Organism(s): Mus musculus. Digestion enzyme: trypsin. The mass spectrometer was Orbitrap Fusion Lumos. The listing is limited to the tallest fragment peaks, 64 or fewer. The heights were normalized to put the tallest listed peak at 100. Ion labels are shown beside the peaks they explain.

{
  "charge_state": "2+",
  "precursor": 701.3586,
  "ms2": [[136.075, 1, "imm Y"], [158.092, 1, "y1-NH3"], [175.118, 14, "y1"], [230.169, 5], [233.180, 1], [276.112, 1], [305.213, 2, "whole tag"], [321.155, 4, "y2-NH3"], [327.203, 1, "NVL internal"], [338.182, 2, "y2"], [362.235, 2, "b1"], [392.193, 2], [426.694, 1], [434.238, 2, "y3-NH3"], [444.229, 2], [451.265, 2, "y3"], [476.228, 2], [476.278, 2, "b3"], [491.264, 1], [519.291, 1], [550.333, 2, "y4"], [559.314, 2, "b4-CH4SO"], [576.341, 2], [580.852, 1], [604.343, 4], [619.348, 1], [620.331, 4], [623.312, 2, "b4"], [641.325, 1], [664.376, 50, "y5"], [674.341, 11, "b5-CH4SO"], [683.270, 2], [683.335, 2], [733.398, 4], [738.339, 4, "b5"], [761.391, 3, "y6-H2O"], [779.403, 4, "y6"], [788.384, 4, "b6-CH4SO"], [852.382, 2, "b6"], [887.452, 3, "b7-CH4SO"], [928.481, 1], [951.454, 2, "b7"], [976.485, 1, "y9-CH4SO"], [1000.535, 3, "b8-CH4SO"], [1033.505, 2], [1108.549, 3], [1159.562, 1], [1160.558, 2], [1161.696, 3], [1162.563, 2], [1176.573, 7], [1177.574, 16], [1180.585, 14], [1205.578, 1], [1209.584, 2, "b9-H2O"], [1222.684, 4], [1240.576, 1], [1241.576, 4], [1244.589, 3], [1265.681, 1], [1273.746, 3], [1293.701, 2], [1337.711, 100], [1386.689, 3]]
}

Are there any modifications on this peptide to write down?
The answer is yes: a TMTpro tag on the N-terminus and oxidation on M4.

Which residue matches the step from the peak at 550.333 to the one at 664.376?
Taking the difference yields 114.043, in agreement with asparagine (N), residue mass 114.043.

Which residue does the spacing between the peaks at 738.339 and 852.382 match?
The observed gap, 114.043, agrees with the residue mass of asparagine (N), 114.043.

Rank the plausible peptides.
(tmtpro)-GGGM(ox)DNVLYR
Chance of being right: 99%

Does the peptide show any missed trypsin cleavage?
No.

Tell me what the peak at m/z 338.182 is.
The signal at m/z 338.182 is annotated y2: the last 2 residues (YR), charge 1+.

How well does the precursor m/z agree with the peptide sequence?
Theoretical m/z = 701.3594, thus error = -1.2 ppm.

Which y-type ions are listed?
y1, y2, y3, y4, y5 and y6.